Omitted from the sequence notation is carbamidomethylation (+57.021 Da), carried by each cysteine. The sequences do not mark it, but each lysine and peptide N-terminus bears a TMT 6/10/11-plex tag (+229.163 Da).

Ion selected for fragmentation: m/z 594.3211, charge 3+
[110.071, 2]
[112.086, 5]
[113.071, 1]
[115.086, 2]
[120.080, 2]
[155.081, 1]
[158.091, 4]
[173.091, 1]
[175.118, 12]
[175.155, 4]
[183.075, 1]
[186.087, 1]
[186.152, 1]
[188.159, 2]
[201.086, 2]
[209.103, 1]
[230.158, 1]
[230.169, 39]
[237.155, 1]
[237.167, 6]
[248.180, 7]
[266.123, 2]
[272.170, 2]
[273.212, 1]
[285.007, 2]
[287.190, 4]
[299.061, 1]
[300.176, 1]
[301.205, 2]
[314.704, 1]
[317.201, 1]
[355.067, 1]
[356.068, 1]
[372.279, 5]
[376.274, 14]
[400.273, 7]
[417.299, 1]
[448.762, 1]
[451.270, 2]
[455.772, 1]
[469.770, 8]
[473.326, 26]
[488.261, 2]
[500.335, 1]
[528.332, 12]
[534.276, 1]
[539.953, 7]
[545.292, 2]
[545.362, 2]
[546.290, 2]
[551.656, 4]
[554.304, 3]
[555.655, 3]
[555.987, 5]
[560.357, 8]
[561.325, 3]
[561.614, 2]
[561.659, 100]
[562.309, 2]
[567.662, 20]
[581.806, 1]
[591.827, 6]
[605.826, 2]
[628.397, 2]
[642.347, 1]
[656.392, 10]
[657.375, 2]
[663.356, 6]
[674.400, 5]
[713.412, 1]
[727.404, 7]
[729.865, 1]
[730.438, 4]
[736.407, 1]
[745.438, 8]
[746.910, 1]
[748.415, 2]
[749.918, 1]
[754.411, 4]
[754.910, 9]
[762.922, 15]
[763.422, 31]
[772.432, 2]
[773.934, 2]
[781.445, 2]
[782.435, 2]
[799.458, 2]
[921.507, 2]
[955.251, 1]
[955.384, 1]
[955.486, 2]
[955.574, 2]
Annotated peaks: 376.274 (y1 +K), 473.326 (y2 +P), 237.167 (y2^2), 560.357 (y3 +S), 674.400 (y4 +N), 745.438 (y5 +A), 451.270 (y6^2 +R), 287.190 (b1 +G), 400.273 (b2 +L), 528.332 (b3 +Q), 656.392 (b4 +Q), 713.412 (b5 +G), 272.170 (y3-NH3^2), 657.375 (y4-NH3), 642.347 (y10-H3PO4^2), 782.435 (b6-H3PO4), 469.770 (b7-H3PO4^2), 562.309 (b9-H3PO4^2), 605.826 (b10-H3PO4^2), 372.279 (a2), 500.335 (a3), 628.397 (a4), 561.659 (precursor-H3PO4^3), 158.091 (internal QG-CO), 186.087 (internal QG), 112.086 (imm(R-NH3)), 230.169 (tag ion)
Putative peptide: GLQQGS(+79.97)RANSPK, probability 99%
Chemical formula: C66[13C]8H128N21[15N]2O25P
Error: +0.9 ppm
Explained intensity: 56%
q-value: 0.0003
Measured neutral mass: 1779.941 Da
Order not fixed by the main ion series: none

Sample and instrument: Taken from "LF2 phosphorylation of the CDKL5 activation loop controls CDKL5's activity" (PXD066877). Sample: Chlamydomonas reinhardtii. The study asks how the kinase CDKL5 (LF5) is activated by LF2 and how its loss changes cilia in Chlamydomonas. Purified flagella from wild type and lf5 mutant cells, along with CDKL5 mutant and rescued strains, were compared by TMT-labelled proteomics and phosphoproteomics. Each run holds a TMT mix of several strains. Sample conditions: method: TMT 6-plex, Q Exactive Plus. The peptides result from digestion with trypsin. How were the ions fragmented? By HCD.